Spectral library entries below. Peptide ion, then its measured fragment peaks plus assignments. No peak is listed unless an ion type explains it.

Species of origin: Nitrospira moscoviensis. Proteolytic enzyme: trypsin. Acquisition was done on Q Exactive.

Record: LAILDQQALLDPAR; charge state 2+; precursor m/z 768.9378
157.133 132 a2
175.118 269 y1
185.128 352 b2
199.179 460 internal IL-CO
201.122 35 internal LD-CO
227.174 554 internal IL
229.116 47 internal LD
244.092 33 internal DQ
298.211 221 b3
326.182 60 y3-NH3
342.201 60 internal ILD
343.207 999 y3
357.176 39 internal LDQ
413.238 40 internal AILD
458.234 122 y4
571.318 100 y5
684.403 111 y6
755.437 199 y7
883.498 109 y8
994.533 63 y9-NH3
1011.554 121 y9
1126.578 238 y10
1239.662 135 y11
Conf.: very strong, 99%

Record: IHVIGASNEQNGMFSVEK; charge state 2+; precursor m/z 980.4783
147.112 56 y1
209.138 73 internal HV-CO
223.154 115 a2
237.133 95 internal HV
251.149 999 b2
258.142 47 y2-H2O
276.154 75 y2
322.222 27 a3
332.207 69 b3-H2O
350.217 849 b3
462.253 89 y4
463.306 48 b4
591.366 56 b6
609.319 70 y5
797.385 53 y7
911.429 52 y8
1039.488 47 y9
1282.565 37 y11
1369.608 74 y12
1440.646 43 y13
1480.634 34 y14-NH3
1497.648 165 y14
1610.728 104 y15
1709.798 74 y16
Conf.: very strong, 99%

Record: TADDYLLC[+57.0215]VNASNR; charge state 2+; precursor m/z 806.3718
136.075 434 Imm-Y
145.096 296 a2
173.091 500 b2
175.118 300 y1
251.102 131 internal DY-CO
279.096 156 internal DY
288.119 183 b3
302.097 136 internal ADD
376.191 161 y3
403.145 273 b4
447.228 116 y4
538.213 139 a5
548.201 132 b5-H2O
561.273 286 y5
566.207 109 b5
660.343 308 y6
820.370 849 y7
933.450 999 y8
1046.538 264 y9
Conf.: very strong, 99%